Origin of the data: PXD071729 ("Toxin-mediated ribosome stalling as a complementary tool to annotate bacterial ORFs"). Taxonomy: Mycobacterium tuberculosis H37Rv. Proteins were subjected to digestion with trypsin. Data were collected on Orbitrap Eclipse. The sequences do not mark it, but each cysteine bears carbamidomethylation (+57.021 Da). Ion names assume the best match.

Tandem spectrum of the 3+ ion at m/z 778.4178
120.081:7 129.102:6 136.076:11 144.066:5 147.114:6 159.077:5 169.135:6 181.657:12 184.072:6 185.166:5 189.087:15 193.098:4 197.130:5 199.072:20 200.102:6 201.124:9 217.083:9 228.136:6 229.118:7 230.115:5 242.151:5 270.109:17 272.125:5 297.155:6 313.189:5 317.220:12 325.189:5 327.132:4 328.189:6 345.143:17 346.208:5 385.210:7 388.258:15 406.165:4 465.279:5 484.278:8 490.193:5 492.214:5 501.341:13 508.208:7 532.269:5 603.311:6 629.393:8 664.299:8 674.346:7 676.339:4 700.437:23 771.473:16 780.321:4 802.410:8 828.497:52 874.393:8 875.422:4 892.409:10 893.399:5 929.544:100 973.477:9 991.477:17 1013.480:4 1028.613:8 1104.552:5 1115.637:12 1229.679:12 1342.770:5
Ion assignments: y10 at 929.544, y9 at 828.497, y7 at 700.437, b2-H2O at 199.072, b4 at 345.143, b10 at 991.477, b3-H2O at 270.109, y8 at 771.473, a2 at 189.087, y4 at 388.258, y5 at 501.341, y3 at 317.220, y12 at 1115.637, y13 at 1229.679, Imm-Y at 136.076, b9 at 892.409, b2 at 217.083, int VT at 201.124, b10-H2O at 973.477, y11 at 1028.613, y6 at 629.393, b9-H2O at 874.393, b7 at 664.299, int DI at 229.118, int GVDI at 385.210, b5 at 508.208, y1-H2O at 129.102, y1 at 147.114, int LN at 228.136, int AQ at 200.102, int VDI at 328.189, int GVD at 272.125, int AQL at 313.189, b5-H2O at 490.193, int TG at 159.077, y14 at 1342.770, b11 at 1104.552, y10²⁺ at 465.279, int QL at 242.151, int TAG at 230.115, b4-H2O at 327.132
Suggested sequence: DTAGYGVDIVLNSVTGAAQLAGLK
Est. probability: 99%
Other possibilities: none
Chemical formula: C102H169N27O35 | Theoretical neutral mass: 2332.2274 Da | Error: +1.8 ppm | Intensity explained: 80% | Backbone bonds with an ion: 18 of 23 | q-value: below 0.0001 | Protein's organism: Mycobacterium tuberculosis | Precursor neutral mass: 2332.232 Da